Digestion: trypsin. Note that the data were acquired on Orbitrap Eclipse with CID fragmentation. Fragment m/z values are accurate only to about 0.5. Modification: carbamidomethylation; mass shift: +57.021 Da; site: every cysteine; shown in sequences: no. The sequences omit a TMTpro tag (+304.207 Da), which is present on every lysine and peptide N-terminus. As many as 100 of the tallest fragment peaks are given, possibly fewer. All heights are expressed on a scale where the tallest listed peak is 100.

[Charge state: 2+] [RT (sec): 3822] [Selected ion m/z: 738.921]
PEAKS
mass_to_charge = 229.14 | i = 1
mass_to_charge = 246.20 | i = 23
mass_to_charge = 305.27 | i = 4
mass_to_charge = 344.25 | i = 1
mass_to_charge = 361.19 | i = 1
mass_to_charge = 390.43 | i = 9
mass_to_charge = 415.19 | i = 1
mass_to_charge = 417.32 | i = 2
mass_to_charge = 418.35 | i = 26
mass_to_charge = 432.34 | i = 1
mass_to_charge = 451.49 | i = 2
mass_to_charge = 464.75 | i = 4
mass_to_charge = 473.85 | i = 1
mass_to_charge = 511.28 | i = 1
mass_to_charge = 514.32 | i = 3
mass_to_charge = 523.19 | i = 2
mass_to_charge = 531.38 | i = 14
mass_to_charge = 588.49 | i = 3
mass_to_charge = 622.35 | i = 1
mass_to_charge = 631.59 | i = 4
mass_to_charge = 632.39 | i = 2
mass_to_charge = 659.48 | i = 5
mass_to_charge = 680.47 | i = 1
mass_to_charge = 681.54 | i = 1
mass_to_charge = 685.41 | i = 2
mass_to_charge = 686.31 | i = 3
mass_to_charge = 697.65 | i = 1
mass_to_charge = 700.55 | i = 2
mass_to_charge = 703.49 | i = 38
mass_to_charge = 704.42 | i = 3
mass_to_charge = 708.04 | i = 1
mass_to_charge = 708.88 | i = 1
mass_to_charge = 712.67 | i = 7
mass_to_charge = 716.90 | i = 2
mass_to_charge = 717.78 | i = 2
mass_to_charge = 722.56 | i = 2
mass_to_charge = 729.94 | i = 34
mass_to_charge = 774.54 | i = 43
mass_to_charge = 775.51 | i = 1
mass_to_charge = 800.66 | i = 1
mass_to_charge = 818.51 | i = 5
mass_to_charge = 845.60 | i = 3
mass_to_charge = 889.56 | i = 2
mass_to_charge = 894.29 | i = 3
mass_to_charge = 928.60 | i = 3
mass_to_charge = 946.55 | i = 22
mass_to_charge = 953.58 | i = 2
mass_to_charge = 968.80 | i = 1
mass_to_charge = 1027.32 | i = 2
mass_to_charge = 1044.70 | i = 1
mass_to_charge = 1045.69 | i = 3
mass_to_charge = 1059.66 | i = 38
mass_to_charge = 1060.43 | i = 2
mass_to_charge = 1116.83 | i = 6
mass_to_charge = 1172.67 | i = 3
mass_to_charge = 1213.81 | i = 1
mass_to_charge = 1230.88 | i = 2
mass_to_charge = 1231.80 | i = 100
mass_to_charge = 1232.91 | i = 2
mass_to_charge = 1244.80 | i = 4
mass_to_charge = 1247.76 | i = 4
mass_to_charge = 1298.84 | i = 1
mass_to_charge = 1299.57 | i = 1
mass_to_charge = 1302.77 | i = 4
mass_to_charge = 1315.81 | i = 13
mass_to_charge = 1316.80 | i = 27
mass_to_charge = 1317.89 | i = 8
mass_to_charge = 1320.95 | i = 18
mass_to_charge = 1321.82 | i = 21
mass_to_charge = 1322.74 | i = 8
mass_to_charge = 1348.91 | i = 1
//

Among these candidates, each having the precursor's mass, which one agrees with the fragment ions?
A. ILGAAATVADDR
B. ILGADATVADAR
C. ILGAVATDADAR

Choice B, ILGADATVADAR.

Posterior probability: 99%
Identified fragments:
mz,ion
246.20,y2
390.43,a1
418.35,b1
432.34,y4
514.32,y5-17
531.38,y5 or b2
588.49,b3
631.59,a4
659.48,b4
703.49,y7
704.42,y7 M+1
729.94,p-18^2
774.54,b5
775.51,b5 M+1
818.51,y8
845.60,b6
946.55,y10
1045.69,b8
1059.66,y11
1116.83,b9
1231.80,b10
1232.91,b10 M+1
1302.77,b11